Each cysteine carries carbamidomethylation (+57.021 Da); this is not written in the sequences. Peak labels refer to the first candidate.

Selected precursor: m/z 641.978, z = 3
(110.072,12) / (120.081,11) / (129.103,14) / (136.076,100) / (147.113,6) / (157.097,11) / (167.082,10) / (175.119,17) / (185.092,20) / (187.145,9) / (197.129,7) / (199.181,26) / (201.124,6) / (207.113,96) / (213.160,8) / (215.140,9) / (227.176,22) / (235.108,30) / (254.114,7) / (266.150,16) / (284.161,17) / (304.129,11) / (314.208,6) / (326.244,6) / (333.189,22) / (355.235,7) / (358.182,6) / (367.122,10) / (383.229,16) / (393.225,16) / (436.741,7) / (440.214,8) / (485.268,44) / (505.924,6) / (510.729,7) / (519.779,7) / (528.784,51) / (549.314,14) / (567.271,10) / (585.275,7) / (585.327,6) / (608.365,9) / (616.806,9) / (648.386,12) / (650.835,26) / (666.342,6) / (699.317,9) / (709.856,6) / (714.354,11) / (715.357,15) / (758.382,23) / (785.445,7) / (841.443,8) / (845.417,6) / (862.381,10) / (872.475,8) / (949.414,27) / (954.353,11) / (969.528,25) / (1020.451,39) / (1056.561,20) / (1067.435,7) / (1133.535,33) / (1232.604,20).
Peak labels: 175.119 (y1) | 333.189 (y3) | 585.275 (y5) | 699.317 (y6) | 862.381 (y7) | 949.414 (y8) | 1020.451 (y9) | 510.729 (y9 2+) | 1133.535 (y10) | 567.271 (y10 2+) | 1232.604 (y11) | 616.806 (y11 2+) | 666.342 (y12 2+) | 709.856 (y13 2+) | 758.382 (y14 2+) | 845.417 (y16 2+) | 235.108 (b2) | 304.129 (b3-H2O) | 207.113 (a2) | 157.097 (int. SP-CO) | 167.082 (int. SP-H2O) | 185.092 (int. SP) | 213.160 (int. VL) | 266.150 (int. PSV-H2O) | 284.161 (int. PSV) | 383.229 (int. PSVV) | 110.072 (imm. H) | 136.076 (imm. Y)
Shortlist:
#1 AYSSPSVVLASYNHDGTR	99%
PTMs: none
Chemical formula: C83H126N24O29
Share of listed intensity explained: 56%
Bond coverage: 13 of 17
Organism: Homo sapiens
Precursor neutral mass: 1922.912 Da
Residues whose order the peaks leave open: A1-Y2, H14-D15, G16-T17

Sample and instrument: Organism of origin: Homo sapiens. Recorded for this sample: material: bladder tissue; method: LC-MS/MS, Q Exactive HF. Fragment ions were generated by HCD.